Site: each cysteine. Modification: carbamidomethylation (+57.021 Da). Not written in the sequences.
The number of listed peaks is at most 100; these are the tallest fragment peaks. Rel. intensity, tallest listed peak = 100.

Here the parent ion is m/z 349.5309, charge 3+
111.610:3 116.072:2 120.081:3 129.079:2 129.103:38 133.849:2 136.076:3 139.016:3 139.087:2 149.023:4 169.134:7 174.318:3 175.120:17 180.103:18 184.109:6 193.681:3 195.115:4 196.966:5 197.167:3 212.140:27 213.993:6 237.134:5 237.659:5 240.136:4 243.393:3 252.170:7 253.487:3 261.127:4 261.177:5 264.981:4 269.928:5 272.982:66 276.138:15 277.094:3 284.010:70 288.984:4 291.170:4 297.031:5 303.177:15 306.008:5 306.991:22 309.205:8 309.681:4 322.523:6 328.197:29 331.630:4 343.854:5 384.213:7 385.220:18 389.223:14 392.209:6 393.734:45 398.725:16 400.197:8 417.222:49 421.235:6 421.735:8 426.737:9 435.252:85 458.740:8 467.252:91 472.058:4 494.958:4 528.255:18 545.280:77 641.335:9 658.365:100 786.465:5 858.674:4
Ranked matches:
#1 LM[+15.9949]KLQNQR | 99%
Elemental formula: C43H79N15O13S | Monoisotopic mass: 1045.5702 Da | Error: +0.6 ppm | Share of listed intensity explained: 58% | Source protein: Ferritin heavy chain (FTH1, P02794) | Taxon: Homo sapiens | Residues the ladder does not order: none
Assigned peaks:
658.365  y5
467.252  y7++
435.252  y7-CH4SO++
545.280  y4
417.222  y3
393.734  y6++
328.197  p-CH4SO+++
385.220  y6-NH3++
528.255  y4-NH3
175.120  y1
276.138  internal M[+15.9949]K
303.177  y2
389.223  b3
641.335  y5-NH3
458.740  y7-NH3++
400.197  y3-NH3
786.465  y6
343.854  p-NH3+++
261.127  b2
195.115  b3++

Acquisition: Organism of origin: Homo sapiens. Proteolytic enzyme: trypsin. The technique used to fragment the peptides was HCD.